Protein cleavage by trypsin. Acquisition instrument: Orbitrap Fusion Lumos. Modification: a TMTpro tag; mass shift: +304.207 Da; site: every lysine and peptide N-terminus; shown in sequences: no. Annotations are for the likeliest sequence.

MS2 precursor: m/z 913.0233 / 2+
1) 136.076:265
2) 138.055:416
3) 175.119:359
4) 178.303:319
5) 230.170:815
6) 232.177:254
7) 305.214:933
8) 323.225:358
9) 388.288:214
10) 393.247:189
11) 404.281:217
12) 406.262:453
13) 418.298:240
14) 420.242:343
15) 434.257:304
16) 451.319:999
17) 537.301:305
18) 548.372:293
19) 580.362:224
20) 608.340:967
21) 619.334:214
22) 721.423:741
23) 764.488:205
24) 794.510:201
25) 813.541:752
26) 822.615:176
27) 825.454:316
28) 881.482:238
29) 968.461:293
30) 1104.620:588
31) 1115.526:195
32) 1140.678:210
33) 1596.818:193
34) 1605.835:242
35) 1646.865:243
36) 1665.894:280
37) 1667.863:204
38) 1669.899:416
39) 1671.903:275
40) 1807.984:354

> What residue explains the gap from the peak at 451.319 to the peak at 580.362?
The residue matching the gap of 129.043 is glutamate (E), residue mass 129.043.

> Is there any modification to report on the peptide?
No, there is none to report.

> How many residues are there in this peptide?
11 residues.

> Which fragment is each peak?
305.214 whole tag, 406.262 b_1, 451.319 y_1, 537.301 b_2, 580.362 y_2, 608.340 b_3, 721.423 b_4, 764.488 y_4, 1104.620 y_7

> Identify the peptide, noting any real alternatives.
TMAIPQDALEK
Probability: 99%

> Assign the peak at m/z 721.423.
The ion b_4 accounts for m/z 721.423: the first 4 residues (TMAI), charge 1+.

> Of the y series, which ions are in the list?
y1, y2, y4 and y7.